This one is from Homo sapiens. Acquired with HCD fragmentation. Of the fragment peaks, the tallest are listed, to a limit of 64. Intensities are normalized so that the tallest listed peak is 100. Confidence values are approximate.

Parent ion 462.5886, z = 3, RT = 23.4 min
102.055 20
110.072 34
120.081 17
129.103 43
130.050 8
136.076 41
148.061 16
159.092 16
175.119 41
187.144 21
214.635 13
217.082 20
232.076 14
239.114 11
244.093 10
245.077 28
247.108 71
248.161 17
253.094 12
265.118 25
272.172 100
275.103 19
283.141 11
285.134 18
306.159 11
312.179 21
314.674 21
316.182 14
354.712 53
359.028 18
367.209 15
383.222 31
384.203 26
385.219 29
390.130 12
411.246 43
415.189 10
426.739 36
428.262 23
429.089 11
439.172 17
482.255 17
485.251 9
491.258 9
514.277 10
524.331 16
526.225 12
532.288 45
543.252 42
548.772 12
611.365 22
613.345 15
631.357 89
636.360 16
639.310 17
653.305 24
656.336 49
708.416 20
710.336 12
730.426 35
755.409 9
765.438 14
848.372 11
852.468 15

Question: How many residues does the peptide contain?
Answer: The peptide is 12 residues long.

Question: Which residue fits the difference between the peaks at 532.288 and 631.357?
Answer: The distance between the peaks is 99.069, which fits the residue mass of valine (V), 99.068.

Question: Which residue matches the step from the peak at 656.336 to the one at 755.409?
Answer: Delta = 99.073; match: valine (V) (residue mass 99.068).

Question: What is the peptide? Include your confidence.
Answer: {"NGKDQLVVFHTK": "strong, 90%"}

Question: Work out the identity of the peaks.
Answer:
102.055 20 ?
110.072 34 immonium H
120.081 17 immonium F
129.103 43 y1-H2O
130.050 8 ?
136.076 41 ?
148.061 16 ?
159.092 16 ?
175.119 41 ?
187.144 21 ?
214.635 13 ?
217.082 20 ?
232.076 14 ?
239.114 11 ?
244.093 10 ?
245.077 28 ?
247.108 71 ?
248.161 17 y2
253.094 12 ?
265.118 25 ?
272.172 100 a3
275.103 19 ?
283.141 11 b3-NH3
285.134 18 ?
306.159 11 ?
312.179 21 ?
314.674 21 ?
316.182 14 y5++
354.712 53 ?
359.028 18 ?
367.209 15 y3-H2O
383.222 31 ?
384.203 26 internal VFH
385.219 29 y3
390.130 12 ?
411.246 43 ?
415.189 10 b4
426.739 36 ?
428.262 23 ?
429.089 11 ?
439.172 17 ?
482.255 17 ?
485.251 9 internal VFHT
491.258 9 ?
514.277 10 y4-H2O
524.331 16 ?
526.225 12 b5-NH3
532.288 45 y4
543.252 42 b5
548.772 12 ?
611.365 22 ?
613.345 15 y5-H2O
631.357 89 y5
636.360 16 y11++
639.310 17 b6-NH3
653.305 24 ?
656.336 49 b6
708.416 20 ?
710.336 12 ?
730.426 35 y6
755.409 9 b7
765.438 14 ?
848.372 11 ?
852.468 15 ?